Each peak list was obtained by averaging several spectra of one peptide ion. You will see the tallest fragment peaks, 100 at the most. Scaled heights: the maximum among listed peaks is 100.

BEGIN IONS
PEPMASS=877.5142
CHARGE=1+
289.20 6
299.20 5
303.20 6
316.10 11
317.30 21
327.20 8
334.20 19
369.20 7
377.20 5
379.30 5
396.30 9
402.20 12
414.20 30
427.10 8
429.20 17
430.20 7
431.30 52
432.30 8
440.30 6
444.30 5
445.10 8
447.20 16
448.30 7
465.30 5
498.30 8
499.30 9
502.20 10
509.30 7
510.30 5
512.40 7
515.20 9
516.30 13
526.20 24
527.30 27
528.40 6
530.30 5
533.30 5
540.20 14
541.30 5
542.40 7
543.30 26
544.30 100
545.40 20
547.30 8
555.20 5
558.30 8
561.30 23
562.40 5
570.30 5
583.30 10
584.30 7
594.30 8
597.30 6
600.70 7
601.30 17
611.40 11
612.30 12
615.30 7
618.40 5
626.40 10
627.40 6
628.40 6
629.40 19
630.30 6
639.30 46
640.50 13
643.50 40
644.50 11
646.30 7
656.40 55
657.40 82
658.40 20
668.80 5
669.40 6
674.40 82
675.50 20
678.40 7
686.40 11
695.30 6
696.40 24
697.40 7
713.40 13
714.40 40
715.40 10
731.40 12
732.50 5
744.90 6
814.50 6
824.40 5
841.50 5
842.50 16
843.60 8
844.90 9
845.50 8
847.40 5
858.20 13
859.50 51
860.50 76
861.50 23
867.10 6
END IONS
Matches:
#1 SFVLNLGK (confident, 99%)
PTMs: none; Chemical formula: C41H68N10O11; Explained intensity: 54%; Cleavages seen: 6 of 7; Protein match: Galectin-1 (Lgals1, P11762); Location: 30-37; Species: Rattus norvegicus; Order taken from the database: S1-F2
What each peak is: y3 317.30; b3 334.20; b4-H2O 429.20; b4-H2O M+1 430.20; y4 431.30; y4 M+1 432.30; b4 447.20; b5-H2O 543.30; y5 544.30; y5 M+1 545.40; b5 561.30; b5 M+1 562.40; y6 643.50; y6 M+1 644.50; b6-H2O 656.40; b6-NH3 657.40; b6-NH3 M+1 658.40; b6 674.40; b6 M+1 675.50; b7-H2O 713.40; b7-NH3 714.40; b7-NH3 M+1 715.40; b7 731.40; b7 M+1 732.50; precursor-H2O 859.50; precursor-NH3 860.50

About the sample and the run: The sample was taken from Rattus norvegicus. The fragmentation method was CID. MS2 resolution: low (0.5 m/z tolerance).